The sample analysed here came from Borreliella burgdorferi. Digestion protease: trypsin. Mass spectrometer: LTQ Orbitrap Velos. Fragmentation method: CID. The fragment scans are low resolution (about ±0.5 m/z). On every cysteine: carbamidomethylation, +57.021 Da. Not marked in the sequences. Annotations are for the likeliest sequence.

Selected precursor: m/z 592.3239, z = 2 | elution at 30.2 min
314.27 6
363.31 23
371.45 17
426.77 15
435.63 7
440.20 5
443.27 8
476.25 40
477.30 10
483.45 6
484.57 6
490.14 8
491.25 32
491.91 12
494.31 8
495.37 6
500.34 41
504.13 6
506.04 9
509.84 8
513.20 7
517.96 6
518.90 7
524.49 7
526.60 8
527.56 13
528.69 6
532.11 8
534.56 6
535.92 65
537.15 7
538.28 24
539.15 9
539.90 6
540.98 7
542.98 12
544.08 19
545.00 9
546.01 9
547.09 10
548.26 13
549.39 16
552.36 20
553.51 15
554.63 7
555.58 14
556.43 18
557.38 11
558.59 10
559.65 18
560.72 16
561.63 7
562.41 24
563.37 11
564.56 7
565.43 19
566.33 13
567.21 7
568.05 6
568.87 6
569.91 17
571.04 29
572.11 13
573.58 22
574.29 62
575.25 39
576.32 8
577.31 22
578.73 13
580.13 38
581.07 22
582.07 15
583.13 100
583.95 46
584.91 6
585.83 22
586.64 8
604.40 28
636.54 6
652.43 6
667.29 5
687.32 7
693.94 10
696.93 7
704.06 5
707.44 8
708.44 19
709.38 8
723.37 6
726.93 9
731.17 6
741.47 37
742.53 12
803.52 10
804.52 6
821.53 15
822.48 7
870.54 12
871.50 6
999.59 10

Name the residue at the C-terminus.
R, arginine.

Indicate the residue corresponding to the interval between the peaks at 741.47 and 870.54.
The gap amounts to 129.07; the matching residue is glutamate (E) at residue mass 129.04.

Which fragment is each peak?
mz,ion
363.31,y3 +STR
476.25,y4 +I
604.40,y5 +K
741.47,y6 +H
371.45,y6^2
870.54,y7 +E
999.59,y8 +E
500.34,y8^2
535.92,y9^2 +A
314.27,b3 +IAE
443.27,b4 +E
580.13,b5 +H
708.44,b6 +K
821.53,b7 +I
723.37,y6-18
803.52,b7-18
583.13,prec-18^2
477.30,y4 isotope
709.38,b6 isotope
742.53,y6 isotope
822.48,b7 isotope
871.50,y7 isotope

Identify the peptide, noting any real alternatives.
* IAEEHKISTR (high, 99%)

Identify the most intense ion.
Ion: prec-18^2. m/z: 583.13. Corresponds to the whole peptide after loss of water.

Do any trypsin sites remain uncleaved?
Uncut after K6; total 1.

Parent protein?
Ribosome-recycling factor (frr, O51147), residues 119 to 128.